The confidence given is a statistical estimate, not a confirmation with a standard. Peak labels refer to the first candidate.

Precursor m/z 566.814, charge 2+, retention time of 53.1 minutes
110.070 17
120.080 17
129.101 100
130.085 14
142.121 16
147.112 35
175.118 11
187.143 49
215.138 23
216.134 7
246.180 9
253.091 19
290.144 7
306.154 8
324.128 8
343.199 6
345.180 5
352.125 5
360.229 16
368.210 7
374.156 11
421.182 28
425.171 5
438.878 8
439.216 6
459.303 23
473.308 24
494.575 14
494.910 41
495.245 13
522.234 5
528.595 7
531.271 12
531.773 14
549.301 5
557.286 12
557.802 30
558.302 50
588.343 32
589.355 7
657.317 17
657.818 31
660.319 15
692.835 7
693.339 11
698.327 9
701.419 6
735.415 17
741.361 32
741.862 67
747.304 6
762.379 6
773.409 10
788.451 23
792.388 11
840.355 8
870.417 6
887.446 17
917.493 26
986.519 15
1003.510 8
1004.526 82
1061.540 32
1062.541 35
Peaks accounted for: {"y1-H2O": 129.101, "y1-NH3": 130.085, "y1": 147.112, "b2": 216.134, "y2": 246.180, "y3-NH3": 343.199, "b3": 345.180, "y4": 473.308, "prec-NH3(2+)": 558.302, "b6": 660.319, "y6": 701.419, "b7": 773.409, "y7": 788.451, "b8-NH3": 870.417, "b8": 887.446, "y8": 917.493, "b9": 986.519, "y9": 1004.526}
Putative IDs:
* KSESLDLNVK	99%
PTMs: none; Theoretical neutral mass: 1131.6136 Da; Explained intensity: 37%; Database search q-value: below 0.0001; Protein match: Ferredoxin (ABID13_005700, A0A3E2VB68); Precursor neutral mass: 1131.613 Da; Order not shown by the fragments: L5-D6

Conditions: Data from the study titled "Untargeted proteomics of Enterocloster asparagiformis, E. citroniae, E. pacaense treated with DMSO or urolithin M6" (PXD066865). Recorded for this sample: material: cell lysate; treatment: vehicle (DMSO); time: 4 h. The protease here was trypsin. The mass spectrometer was Orbitrap Fusion.